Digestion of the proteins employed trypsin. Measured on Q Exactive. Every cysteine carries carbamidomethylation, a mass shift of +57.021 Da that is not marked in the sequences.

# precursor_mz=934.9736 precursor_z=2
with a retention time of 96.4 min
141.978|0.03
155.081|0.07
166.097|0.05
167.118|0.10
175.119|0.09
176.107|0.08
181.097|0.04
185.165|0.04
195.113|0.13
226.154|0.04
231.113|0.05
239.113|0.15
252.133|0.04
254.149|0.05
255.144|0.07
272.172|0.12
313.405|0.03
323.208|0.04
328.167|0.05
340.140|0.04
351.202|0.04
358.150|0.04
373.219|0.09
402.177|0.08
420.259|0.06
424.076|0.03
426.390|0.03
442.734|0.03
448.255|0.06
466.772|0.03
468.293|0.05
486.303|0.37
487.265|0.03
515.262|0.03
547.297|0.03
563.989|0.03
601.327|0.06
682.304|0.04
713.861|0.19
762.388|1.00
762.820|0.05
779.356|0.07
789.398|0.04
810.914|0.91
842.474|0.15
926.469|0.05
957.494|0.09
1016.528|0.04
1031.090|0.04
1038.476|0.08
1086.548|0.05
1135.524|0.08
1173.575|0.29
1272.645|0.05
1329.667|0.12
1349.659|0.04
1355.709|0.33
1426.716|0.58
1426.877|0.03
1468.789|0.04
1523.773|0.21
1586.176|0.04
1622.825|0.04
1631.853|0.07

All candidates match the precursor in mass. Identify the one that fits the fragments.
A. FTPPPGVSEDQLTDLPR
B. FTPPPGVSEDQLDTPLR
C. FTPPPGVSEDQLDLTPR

Selected: C, FTPPPGVSEDQLDLTPR.

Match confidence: secure, 99%
Fragment matches: int. PG (155.081); int. PP-CO (167.118); y1 (175.119); int. PP (195.113); b2-H2O (231.113); int. PPG (252.133); int. PGV (254.149); y2-NH3 (255.144); y2 (272.172); b3-H2O (328.167); int. PPGV (351.202); y3 (373.219); int. PPPGV (448.255); y4-H2O (468.293); y4 (486.303); y5 (601.327); y13(2+) (713.861); y14(2+) (762.388); y15(2+) (810.914); y7 (842.474); y8 (957.494); y9 (1086.548); y10 (1173.575); y11 (1272.645); y12 (1329.667); y13 (1426.716); y14 (1523.773)